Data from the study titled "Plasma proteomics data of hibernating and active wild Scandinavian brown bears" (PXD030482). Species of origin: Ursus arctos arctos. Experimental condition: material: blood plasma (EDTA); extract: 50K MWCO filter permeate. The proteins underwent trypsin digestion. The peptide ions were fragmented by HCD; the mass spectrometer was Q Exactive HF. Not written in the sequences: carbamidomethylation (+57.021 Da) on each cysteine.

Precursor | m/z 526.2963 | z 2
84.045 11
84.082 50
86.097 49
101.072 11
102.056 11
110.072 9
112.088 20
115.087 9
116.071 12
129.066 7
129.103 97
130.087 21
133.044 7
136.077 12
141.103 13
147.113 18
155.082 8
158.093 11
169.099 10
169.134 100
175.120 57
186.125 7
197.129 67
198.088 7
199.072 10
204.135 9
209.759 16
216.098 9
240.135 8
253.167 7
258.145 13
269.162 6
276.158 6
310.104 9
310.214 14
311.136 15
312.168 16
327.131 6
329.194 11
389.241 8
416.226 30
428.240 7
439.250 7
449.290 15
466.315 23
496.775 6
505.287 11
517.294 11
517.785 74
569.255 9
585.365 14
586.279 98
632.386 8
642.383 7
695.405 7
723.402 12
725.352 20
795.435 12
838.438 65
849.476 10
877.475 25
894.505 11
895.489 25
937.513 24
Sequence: PVLRPCPGR - secure
Modifications: only the fixed ones
Formula: C45H78N16O11S
Calculated monoisotopic mass: 1050.5757 Da
Mass error: +2.3 ppm
Explained intensity: 58%
Bond coverage: 5 of 8
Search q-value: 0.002
Observed mass: 1050.578 Da
Cleavage: one end was not made by the enzyme
Annotation: 86.097 (immonium L/I), 112.088 (immonium R-NH3), 133.044 (immonium C(cam)), 155.082 (int PG), 158.093 (y1-NH3), 169.134 (a2), 175.120 (y1), 197.129 (b2), 310.214 (b3), 312.168 (y3-NH3), 329.194 (y3), 428.240 (y7²⁺), 449.290 (b4-NH3), 466.315 (b4), 517.294 (prec-H2O²⁺), 517.785 (prec-NH3²⁺), 569.255 (y5-NH3), 586.279 (y5), 695.405 (a6), 723.402 (b6), 725.352 (y6-NH3), 838.438 (y7-NH3), 849.476 (a8), 877.475 (b8), 937.513 (y8-NH3)